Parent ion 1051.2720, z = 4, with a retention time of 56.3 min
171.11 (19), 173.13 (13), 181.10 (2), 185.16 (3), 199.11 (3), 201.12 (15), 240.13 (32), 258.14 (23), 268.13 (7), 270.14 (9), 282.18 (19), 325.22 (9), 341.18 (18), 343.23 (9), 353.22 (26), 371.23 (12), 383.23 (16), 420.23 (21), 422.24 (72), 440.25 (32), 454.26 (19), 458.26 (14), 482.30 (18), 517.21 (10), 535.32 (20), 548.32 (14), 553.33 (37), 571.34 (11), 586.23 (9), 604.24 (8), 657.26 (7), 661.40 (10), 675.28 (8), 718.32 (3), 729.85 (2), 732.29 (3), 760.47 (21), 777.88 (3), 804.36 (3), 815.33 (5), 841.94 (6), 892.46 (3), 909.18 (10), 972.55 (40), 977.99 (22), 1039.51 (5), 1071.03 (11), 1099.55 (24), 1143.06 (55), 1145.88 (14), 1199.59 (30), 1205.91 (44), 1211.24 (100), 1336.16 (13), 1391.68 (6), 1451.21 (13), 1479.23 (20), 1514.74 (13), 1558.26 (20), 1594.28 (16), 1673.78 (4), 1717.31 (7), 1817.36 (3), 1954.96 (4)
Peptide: VASISLPTSC(+57.02)ASAGTQC(+57.02)LISGWGNTKSSGTSYPDVLKC(+57.02)LK (prob. 99%)
Chemical formula: C179H293N49O61S3; Monoisotopic mass: 4201.0494 Da; Share of listed intensity explained: 66%; Bonds covered: 24 of 39; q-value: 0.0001; Source protein: Serine protease 1 (PRSS1, P00760); Protein positions: 123-162; Organism: Bos taurus; Precursor neutral mass: 4201.059 Da; Residues whose order the peaks leave open: V1-A2, P7-T8, C10-A11, G14-Q16, C17-L18, G23-N24, S27-Y32, P33-D34, C38-K40
Peaks accounted for: 420.23 = y3; 548.32 = y4; 661.40 = y5; 760.47 = y6; 972.55 = y8; 777.88 = y14(2+); 841.94 = y15(2+); 892.46 = y16(2+); 977.99 = y18(2+); 1071.03 = y19(2+); 1099.55 = y20(2+); 1143.06 = y21(2+); 1199.59 = y22(2+); 1336.16 = y24(2+); 1479.23 = y27(2+); 1514.74 = y28(2+); 1558.26 = y29(2+); 1673.78 = y31(2+); 1717.31 = y32(2+); 1211.24 = y34(3+); 171.11 = b2; 258.14 = b3; 371.23 = b4; 458.26 = b5; 571.34 = b6; 1391.68 = y25-17(2+); 240.13 = b3-18; 353.22 = b4-18; 440.25 = b5-18; 553.33 = b6-18; 343.23 = a4; 173.13 = internal-SI-28; 181.10 = internal-PT-18; 199.11 = internal-PT; 201.12 = internal-SI; 517.21 = internal-PTSC(+57.02)A; 604.24 = internal-PTSC(+57.02)AS

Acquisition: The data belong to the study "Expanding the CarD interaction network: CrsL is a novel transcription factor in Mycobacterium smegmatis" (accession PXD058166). The sample comes from Mycolicibacterium smegmatis. Sample details: material: cells; genotype: ApeB-FLAG; treatment: anhydrotetracycline induction; dose: 10 ng/mL anhydrotetracycline; time: stationary phase (24 h); medium: Middlebrook 7H9 with 0.2% glycerol and 0.05% Tween 80; extract: anti-FLAG immunoprecipitation eluate. Proteins were subjected to digestion with trypsin. The fragmentation method was HCD, and the measurements were made on Orbitrap Fusion Lumos.